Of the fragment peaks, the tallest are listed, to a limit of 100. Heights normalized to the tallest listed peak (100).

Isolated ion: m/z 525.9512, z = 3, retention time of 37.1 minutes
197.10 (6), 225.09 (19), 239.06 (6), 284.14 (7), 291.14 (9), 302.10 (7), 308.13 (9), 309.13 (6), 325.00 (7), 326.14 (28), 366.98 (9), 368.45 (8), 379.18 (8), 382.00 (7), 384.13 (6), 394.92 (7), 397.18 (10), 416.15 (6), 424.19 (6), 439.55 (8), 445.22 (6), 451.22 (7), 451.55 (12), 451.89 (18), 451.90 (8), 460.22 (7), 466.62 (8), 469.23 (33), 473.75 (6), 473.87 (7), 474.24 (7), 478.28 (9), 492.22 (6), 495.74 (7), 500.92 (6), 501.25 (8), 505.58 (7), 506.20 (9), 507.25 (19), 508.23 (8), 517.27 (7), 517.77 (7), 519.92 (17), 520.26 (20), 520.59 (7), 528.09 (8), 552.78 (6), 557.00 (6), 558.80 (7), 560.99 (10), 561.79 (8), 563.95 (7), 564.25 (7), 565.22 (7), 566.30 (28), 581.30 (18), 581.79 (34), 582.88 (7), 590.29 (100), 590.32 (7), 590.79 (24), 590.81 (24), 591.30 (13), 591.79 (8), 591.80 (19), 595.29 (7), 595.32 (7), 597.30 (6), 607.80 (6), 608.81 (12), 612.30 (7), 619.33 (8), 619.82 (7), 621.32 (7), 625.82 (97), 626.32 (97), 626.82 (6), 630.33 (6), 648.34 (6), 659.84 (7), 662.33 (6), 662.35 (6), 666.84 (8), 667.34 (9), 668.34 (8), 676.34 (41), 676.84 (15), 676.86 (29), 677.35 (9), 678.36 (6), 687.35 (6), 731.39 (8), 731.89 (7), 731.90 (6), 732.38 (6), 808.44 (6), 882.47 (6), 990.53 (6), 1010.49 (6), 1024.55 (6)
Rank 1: [Gln->pyro-Glu]-QLTAELEK[GG]KFSGK
Conf.: 98%
Error: +0.9 ppm
Explained intensity: 35%
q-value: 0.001
Order not shown by the fragments: Q1-L2, E5-L6, K9-F10, S11-K13
Fragment annotation: a2 = 197.10, b2 = 225.09, y3 = 291.14, b3-H2O = 308.13, b3 = 326.14, b4-H2O = 379.18, b4 = 397.18, y11^3+ = 451.55, y7^2+ = 469.23, b8^2+ = 506.20, parent-H2O^3+ = 520.26, b9-H2O^2+ = 560.99, y5 = 566.30, y9^2+ = 590.29, y10^2+ = 625.82, y11^2+ = 676.34, y6 = 808.44, b8 = 1010.49

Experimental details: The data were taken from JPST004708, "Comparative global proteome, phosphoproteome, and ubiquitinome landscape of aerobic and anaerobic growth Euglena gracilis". The specimen is from Euglena gracilis. Conditions of this sample: strain: NIES-48; material: cells; treatment: aerobic; medium: nitrogen-free modified Cramer-Myers medium pH 3.5; extract: K-epsilon-GG ubiquitin remnant peptide enrichment; method: timsTOF HT, 60 min gradient, DDA. Cleavage enzyme: trypsin. Fragment tolerance: 0.5 m/z.